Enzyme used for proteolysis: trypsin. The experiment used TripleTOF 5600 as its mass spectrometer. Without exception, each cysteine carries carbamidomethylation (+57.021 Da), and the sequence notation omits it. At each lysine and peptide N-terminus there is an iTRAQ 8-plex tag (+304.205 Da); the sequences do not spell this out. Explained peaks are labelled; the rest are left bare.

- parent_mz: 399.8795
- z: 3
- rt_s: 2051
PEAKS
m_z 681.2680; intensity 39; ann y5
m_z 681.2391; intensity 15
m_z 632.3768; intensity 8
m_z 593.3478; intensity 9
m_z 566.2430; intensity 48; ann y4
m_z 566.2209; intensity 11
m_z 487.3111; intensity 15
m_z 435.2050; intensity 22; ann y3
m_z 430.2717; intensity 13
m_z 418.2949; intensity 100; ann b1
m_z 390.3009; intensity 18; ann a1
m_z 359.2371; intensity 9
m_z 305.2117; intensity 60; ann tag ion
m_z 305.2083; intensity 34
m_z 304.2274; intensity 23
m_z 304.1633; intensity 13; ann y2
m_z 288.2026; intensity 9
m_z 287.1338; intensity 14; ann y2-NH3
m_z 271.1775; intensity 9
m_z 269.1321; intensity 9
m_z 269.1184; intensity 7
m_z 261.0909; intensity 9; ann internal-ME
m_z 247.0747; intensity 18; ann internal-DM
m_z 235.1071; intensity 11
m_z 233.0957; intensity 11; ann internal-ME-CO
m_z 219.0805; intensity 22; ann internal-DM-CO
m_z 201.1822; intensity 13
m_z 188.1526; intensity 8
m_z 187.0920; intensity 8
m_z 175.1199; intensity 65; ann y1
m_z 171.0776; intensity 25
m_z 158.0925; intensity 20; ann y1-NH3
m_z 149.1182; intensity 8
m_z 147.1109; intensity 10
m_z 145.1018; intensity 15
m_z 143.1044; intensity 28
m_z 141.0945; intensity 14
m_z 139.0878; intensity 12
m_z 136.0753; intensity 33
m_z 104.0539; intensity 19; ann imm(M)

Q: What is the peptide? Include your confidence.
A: LVDMMER (99%)